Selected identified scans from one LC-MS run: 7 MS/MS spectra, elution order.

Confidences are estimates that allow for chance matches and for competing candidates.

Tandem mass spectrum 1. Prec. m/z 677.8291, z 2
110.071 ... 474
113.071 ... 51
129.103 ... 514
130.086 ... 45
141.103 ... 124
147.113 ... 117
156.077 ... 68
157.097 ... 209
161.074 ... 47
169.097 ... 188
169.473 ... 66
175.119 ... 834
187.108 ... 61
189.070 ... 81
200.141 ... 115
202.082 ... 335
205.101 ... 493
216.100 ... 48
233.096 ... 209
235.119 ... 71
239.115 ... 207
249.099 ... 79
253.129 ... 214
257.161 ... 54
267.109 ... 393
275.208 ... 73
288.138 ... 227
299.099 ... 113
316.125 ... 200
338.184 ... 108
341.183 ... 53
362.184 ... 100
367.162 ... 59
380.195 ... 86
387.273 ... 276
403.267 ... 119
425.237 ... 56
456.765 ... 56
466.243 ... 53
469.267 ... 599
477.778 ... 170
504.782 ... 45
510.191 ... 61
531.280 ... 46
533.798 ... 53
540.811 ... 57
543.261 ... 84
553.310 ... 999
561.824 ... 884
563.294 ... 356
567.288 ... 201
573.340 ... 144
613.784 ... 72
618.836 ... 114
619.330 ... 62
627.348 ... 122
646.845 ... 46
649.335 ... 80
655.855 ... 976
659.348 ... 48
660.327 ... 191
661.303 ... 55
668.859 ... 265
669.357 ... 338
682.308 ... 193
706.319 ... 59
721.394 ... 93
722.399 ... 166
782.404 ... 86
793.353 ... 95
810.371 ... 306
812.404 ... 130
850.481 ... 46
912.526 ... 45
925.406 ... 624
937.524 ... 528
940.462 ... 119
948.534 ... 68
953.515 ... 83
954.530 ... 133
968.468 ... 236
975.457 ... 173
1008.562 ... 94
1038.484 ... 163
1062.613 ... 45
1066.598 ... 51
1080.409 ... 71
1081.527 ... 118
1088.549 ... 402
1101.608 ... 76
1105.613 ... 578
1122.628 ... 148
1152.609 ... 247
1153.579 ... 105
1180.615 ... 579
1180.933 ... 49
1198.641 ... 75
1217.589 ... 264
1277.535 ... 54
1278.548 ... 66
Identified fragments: {"147.113": "y1", "275.208": "y2", "403.267": "y4", "649.335": "y6", "812.404": "y7", "975.457": "y8", "1088.549": "y9", "1217.589": "y10", "267.109": "b2", "380.195": "b3", "543.261": "b4", "706.319": "b5", "129.103": "y1-H2O", "130.086": "y1-NH3", "249.099": "b2-H2O", "362.184": "b3-H2O", "239.115": "a2", "110.071": "H immonium"}
Best candidate: HELYYMDGAKK, 98%
Observed mass: 1353.644 Da; Residues the ladder does not order: M6-D7, G8-A9

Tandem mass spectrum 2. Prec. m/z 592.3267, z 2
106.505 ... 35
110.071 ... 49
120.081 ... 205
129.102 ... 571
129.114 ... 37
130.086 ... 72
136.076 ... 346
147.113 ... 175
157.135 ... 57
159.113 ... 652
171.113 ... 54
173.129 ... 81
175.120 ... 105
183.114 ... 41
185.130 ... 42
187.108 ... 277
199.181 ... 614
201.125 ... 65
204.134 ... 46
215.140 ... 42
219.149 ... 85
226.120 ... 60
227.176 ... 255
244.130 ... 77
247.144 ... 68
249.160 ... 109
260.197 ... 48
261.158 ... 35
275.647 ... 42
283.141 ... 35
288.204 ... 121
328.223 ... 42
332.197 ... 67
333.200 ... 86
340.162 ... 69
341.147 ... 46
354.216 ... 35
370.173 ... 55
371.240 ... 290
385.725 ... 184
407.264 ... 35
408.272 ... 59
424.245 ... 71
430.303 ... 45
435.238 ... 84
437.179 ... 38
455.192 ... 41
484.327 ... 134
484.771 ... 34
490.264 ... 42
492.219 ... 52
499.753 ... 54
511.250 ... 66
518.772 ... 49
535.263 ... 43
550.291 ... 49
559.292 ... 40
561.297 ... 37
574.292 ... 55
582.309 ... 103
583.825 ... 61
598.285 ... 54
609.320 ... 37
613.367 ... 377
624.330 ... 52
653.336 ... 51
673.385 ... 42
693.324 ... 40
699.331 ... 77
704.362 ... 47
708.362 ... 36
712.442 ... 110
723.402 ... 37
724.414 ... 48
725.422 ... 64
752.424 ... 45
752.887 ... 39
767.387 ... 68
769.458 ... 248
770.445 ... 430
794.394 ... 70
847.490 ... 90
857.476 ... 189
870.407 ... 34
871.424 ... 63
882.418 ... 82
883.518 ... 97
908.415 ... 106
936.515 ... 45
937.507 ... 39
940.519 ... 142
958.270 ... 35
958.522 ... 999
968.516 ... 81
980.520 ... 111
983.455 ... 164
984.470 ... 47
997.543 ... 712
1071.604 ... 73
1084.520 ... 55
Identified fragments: {"175.120": "y1", "371.240": "y3", "484.327": "y4", "613.367": "y5", "712.442": "y6", "769.458": "y7", "940.519": "y9", "997.543": "y10", "187.108": "b2", "244.130": "b3", "354.216": "y3-NH3", "752.424": "y7-NH3", "980.520": "y10-NH3", "490.264": "y10-H2O++", "226.120": "b3-H2O", "283.141": "b4-H2O", "455.192": "b6-NH3", "159.113": "a2", "129.114": "R immonium"}
Best candidate: SVGGNGVEIPVR, 99%
Observed mass: 1182.639 Da; Residues the ladder does not order: S1-V2, G4-N5, P10-V11

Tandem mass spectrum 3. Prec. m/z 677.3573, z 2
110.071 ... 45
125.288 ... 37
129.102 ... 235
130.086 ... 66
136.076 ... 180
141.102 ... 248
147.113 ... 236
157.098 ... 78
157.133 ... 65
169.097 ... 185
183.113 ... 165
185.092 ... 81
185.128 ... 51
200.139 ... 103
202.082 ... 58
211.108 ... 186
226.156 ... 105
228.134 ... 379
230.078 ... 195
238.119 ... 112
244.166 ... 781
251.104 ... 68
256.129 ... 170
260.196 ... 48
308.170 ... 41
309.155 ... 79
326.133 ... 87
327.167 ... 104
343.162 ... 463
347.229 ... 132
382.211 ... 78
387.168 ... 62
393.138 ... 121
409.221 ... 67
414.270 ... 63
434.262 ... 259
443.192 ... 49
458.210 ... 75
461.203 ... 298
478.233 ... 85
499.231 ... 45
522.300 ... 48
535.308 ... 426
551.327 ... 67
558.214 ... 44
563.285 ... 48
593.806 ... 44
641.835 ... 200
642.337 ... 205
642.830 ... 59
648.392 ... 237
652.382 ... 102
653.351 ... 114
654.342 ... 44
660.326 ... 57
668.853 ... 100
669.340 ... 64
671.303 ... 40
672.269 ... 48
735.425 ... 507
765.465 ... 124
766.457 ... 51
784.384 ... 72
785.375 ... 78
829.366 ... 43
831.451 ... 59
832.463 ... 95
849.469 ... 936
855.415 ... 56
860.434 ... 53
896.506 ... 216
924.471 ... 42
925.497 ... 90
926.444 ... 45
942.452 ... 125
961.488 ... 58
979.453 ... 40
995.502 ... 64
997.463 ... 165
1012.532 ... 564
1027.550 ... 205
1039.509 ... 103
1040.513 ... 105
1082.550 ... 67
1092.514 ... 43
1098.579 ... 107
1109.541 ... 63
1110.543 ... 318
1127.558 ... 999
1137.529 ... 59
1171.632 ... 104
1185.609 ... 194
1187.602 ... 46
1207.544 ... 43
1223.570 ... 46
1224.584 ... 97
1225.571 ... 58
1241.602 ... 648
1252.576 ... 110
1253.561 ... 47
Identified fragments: {"147.113": "y1", "244.166": "y2", "414.270": "y4", "551.327": "y5", "652.382": "y6", "765.465": "y7", "896.506": "y8", "1027.550": "y9", "1098.579": "y10", "1185.609": "y11", "641.835": "y12++", "169.097": "b2", "256.129": "b3", "327.167": "b4", "458.210": "b5", "997.463": "b10", "499.231": "b10++", "1110.543": "b11", "129.102": "y1-H2O", "130.086": "y1-NH3", "226.156": "y2-H2O", "238.119": "b3-H2O", "309.155": "b4-H2O", "785.375": "b8-H2O", "979.453": "b10-H2O", "1092.514": "b11-H2O", "141.102": "a2", "228.134": "a3", "1082.550": "a11", "668.853": "precursor-NH3++", "308.170": "int HGI", "387.168": "int PSAM", "409.221": "int LTHG", "110.071": "H immonium", "642.337": "y12++ 13C"}
Best candidate: APSAMMLTHGIPK, 99%
Observed mass: 1352.700 Da; Residues the ladder does not order: none

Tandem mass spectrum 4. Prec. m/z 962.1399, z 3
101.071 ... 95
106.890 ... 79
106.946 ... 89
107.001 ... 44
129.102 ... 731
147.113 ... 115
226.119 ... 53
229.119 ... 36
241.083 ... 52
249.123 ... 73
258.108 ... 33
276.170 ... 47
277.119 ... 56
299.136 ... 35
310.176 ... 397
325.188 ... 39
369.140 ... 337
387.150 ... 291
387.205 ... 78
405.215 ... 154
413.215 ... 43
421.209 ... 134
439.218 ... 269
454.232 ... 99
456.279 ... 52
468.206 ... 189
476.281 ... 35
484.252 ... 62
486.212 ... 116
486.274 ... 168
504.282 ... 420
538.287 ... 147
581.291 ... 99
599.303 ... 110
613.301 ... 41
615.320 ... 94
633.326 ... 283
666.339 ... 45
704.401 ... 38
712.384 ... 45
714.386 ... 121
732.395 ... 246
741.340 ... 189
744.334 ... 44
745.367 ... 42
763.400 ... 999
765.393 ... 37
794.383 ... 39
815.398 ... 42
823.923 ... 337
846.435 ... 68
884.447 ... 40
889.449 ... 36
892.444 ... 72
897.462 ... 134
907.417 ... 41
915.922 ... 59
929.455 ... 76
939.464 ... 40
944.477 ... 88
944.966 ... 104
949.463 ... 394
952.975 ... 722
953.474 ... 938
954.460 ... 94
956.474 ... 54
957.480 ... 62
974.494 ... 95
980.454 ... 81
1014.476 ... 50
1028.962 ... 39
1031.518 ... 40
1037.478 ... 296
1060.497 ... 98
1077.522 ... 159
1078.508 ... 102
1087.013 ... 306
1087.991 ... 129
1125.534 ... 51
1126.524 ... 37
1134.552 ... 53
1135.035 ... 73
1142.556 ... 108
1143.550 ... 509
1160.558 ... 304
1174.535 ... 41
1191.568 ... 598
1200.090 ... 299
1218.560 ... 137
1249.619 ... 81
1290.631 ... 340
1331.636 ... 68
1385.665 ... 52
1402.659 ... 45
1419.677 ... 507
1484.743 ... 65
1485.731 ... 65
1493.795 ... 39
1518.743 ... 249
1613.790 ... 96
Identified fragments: {"147.113": "y1", "413.215": "y3", "484.252": "y4", "613.301": "y5", "744.334": "y6", "929.455": "y8", "1060.497": "y9", "1218.560": "y11", "1331.636": "y12", "794.383": "y14++", "915.922": "y16++", "980.454": "y17++", "1037.478": "y18++", "1087.013": "y19++", "1143.550": "y20++", "1200.090": "y21++", "1249.619": "y22++", "387.150": "b3", "486.212": "b4", "599.303": "b5", "712.384": "b6", "129.102": "y1-H2O", "907.417": "y16-NH3++", "1028.962": "y18-NH3++", "1078.508": "y19-NH3++", "1134.552": "y20-H2O++", "1135.035": "y20-NH3++", "1191.568": "y21-NH3++", "241.083": "b2-H2O", "369.140": "b3-H2O", "468.206": "b4-H2O", "581.291": "b5-H2O", "956.474": "precursor-NH3+++", "101.071": "Q immonium"}
Best candidate: EEQVILVNEQDQQIGTMGKMEAHEK, 90%
Observed mass: 2883.398 Da; Residues the ladder does not order: E1-Q3, Q10-D11, G15-T16, G18-K19, H23-E24

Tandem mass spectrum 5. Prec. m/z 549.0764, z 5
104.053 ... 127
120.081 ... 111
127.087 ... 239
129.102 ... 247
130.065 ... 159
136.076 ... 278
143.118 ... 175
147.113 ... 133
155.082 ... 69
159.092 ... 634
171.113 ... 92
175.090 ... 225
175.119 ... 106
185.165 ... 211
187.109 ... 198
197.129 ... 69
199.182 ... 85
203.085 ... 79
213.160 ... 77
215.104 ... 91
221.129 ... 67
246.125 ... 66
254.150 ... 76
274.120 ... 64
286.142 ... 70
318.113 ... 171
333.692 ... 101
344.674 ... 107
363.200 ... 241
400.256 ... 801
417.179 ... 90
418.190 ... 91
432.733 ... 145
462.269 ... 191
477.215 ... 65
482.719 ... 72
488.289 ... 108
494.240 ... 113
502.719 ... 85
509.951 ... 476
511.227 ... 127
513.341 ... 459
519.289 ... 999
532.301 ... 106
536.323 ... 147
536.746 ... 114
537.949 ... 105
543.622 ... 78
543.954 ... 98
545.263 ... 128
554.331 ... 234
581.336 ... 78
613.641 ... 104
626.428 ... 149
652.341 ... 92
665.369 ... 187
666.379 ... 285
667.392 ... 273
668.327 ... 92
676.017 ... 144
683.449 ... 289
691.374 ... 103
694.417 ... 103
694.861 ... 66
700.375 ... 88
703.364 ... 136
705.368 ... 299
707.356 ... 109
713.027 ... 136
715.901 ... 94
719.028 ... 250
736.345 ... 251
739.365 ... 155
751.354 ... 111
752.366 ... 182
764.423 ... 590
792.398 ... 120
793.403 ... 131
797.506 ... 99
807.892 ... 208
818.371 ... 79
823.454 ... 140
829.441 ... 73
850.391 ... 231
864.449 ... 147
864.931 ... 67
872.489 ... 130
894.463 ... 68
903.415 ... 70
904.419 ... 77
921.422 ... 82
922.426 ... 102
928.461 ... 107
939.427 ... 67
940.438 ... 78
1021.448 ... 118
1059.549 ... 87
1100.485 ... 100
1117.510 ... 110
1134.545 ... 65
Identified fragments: {"175.119": "y1", "703.364": "y5", "818.371": "y6", "739.365": "y13++", "807.892": "y14++", "864.449": "y15++", "928.461": "y16++", "652.341": "y17+++", "676.017": "y18+++", "719.028": "y19+++", "203.085": "b2", "318.113": "b3", "417.179": "b4", "175.090": "a2", "104.053": "M immonium", "120.081": "F immonium", "136.076": "Y immonium"}
Best candidate: AMDVAVEAVQIHGGNGFVKDYHVER, 99%
Observed mass: 2740.346 Da; Residues the ladder does not order: A1-M2, A5-V6, G13-K19, Y21-E24

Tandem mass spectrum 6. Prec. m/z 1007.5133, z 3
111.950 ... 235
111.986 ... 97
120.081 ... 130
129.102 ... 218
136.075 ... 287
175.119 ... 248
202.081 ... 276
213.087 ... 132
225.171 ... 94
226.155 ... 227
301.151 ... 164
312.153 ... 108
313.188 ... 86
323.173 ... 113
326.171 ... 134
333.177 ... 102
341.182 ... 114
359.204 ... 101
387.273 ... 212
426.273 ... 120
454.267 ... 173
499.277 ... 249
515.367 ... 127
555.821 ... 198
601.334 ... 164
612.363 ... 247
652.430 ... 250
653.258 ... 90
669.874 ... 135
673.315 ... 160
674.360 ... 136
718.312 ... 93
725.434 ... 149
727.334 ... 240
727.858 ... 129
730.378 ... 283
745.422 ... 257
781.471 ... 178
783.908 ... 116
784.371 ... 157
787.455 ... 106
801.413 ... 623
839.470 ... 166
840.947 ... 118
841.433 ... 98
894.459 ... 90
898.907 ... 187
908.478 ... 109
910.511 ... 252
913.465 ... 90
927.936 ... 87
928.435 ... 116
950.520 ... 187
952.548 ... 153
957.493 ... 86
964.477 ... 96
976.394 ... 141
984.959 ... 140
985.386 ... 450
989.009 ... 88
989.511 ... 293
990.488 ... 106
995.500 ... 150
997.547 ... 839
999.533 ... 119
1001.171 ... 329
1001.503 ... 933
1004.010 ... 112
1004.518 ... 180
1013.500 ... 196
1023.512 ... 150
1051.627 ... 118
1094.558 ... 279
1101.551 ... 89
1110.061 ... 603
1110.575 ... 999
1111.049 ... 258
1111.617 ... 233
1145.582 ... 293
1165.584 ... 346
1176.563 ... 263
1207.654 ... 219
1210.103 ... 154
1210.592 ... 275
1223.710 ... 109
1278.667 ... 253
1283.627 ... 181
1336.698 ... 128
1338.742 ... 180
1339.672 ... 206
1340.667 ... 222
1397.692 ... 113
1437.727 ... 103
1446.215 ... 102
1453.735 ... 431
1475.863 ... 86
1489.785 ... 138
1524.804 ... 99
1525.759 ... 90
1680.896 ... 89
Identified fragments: {"175.119": "y1", "387.273": "y3", "515.367": "y4", "652.430": "y5", "781.471": "y6", "910.511": "y7", "997.547": "y8", "499.277": "y8++", "555.821": "y9++", "1223.710": "y10", "612.363": "y10++", "1338.742": "y11", "669.874": "y11++", "1680.896": "y14", "840.947": "y14++", "1004.010": "y16++", "1110.061": "y18++", "1145.582": "y19++", "1210.103": "y20++", "1283.627": "y21++", "1397.692": "y23++", "1446.215": "y24++", "964.477": "y24+++", "226.155": "b2", "341.182": "b3", "454.267": "b4", "601.334": "b5", "730.378": "b6", "801.413": "b7", "1013.500": "b9", "1176.563": "b10", "727.334": "b12++", "898.907": "b15++", "913.465": "y15-H2O++", "1101.551": "y18-NH3++", "323.173": "b3-H2O", "995.500": "b9-H2O", "313.188": "a3", "426.273": "a4", "1001.171": "precursor-H2O+++", "1001.503": "precursor-NH3+++", "213.087": "int PD", "326.171": "int PDL", "653.258": "int PDYYN", "120.081": "F immonium", "136.075": "Y immonium", "1004.518": "y16++ 13C"}
Best candidate: KPDLFEAPDYYNIDDLLSEEHKLVR picked at isotope +1, 99%
Observed mass: 3019.518 Da (M+1 peak); Residues the ladder does not order: P8-D9, I13-D14, L23-V24

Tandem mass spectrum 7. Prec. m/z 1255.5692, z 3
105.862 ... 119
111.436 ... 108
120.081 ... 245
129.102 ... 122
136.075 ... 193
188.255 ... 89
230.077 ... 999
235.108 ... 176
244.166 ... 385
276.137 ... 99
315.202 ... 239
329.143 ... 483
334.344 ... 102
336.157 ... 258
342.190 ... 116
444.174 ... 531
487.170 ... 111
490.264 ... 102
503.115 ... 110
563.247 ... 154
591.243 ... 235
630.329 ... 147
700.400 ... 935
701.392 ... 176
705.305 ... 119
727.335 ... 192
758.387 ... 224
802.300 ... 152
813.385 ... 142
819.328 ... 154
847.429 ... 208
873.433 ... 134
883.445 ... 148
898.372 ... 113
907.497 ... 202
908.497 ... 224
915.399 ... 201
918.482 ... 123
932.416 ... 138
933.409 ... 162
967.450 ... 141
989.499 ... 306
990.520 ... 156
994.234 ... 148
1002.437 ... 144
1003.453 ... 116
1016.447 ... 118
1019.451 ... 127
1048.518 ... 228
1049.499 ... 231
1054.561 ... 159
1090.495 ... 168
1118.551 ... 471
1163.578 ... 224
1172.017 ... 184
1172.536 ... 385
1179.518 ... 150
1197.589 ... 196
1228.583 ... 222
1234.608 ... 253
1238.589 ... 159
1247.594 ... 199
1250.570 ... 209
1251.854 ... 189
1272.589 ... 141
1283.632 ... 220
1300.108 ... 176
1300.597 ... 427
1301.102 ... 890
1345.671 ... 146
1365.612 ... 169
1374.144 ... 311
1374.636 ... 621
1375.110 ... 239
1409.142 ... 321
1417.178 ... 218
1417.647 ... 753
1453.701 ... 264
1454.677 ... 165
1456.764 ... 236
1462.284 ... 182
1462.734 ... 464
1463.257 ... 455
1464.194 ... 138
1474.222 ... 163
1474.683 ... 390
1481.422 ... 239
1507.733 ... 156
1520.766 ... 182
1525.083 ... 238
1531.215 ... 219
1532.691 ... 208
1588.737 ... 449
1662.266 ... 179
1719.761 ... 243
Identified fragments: {"244.166": "y2", "315.202": "y3", "630.329": "y5", "758.387": "y7", "1163.578": "y10", "1300.108": "y22++", "230.077": "b2", "329.143": "b3", "444.174": "b4", "591.243": "b5", "819.328": "b7", "932.416": "b8", "1019.451": "b9", "1532.691": "b26++", "129.102": "y1-H2O", "802.300": "b7-NH3", "915.399": "b8-NH3", "563.247": "a5", "120.081": "F immonium", "136.075": "Y immonium"}
Best candidate: NDVDFNNLSFGSIYMDHMLVC[+71.0371]DYKNGAWEAPK, 90%
Observed mass: 3763.686 Da

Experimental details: Species in the dataset: Cellulophaga lytica and Pseudosulfitobacter pseudonitzschiae. The study examines how coculture on agar affects the proteomes of the marine bacteria Pseudosulfitobacter pseudonitzschiae SW and Cellulophaga lytica PlyA2, which interact through microbial hitchhiking. Monocultures of each strain and cocultures were grown on rich marine agar, with four biological replicate plates per condition, and analysed by label-free shotgun proteomics. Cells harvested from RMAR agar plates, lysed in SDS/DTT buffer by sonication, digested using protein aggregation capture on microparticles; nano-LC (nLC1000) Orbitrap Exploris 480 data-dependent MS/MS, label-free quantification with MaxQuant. Proteolysis was carried out with trypsin. Which instrument and fragmentation? Orbitrap Exploris 480 and HCD.